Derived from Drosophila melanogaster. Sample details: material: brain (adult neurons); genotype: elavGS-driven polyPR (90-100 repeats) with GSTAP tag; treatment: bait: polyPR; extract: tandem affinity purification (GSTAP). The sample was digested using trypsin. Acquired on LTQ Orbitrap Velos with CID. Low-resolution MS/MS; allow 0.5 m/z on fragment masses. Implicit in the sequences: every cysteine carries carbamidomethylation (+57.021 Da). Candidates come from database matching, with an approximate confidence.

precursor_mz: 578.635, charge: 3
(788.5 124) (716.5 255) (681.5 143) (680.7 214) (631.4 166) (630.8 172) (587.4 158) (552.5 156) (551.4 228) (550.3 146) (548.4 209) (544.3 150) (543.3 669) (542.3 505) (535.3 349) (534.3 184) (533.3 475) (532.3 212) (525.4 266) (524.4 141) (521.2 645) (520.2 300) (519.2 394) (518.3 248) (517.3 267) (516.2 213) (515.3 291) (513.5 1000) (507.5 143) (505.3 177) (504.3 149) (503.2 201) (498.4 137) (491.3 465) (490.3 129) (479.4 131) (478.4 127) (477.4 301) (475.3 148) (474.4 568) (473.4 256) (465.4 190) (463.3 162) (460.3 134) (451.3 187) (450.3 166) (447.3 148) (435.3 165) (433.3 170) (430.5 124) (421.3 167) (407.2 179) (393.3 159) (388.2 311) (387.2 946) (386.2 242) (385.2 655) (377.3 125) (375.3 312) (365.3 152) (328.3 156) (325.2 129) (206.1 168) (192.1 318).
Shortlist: not identified
Observed mass: 1732.883 Da